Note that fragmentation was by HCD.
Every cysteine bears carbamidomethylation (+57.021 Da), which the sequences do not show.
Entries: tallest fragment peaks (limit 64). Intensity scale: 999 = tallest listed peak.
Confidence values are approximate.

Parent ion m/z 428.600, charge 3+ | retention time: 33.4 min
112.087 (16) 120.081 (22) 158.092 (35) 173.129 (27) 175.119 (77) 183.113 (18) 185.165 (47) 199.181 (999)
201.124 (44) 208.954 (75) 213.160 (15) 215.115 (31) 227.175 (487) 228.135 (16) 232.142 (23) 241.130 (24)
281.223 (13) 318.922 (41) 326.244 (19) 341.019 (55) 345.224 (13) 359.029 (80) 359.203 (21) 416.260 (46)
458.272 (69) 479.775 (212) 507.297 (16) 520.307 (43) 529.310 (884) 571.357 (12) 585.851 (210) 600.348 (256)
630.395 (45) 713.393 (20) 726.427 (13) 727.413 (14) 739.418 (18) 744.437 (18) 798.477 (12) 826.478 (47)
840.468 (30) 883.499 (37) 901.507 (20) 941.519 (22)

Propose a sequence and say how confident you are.
ILVTTRPSAIGR, probability 99%

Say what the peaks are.
175.119 = y1, 232.142 = y2, 345.224 = y3, 416.260 = y4, 600.348 = y6, 479.775 = y9(2+), 529.310 = y10(2+), 585.851 = y11(2+), 227.175 = b2, 326.244 = b3, 158.092 = y1-NH3, 215.115 = y2-NH3, 739.418 = y7-NH3, 840.468 = y8-NH3, 941.519 = y9-NH3, 520.307 = y10-H2O(2+), 199.181 = a2, 173.129 = internal-VT-CO, 183.113 = internal-VT-H2O, 185.165 = internal-LV-CO, 201.124 = internal-VT, 213.160 = internal-LV, 359.203 = internal-TTR, 458.272 = internal-VTTR, 112.087 = immonium R-NH3

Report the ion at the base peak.
m/z 199.181 represents a2, namely the first 2 residues (IL), charge 1+, minus CO.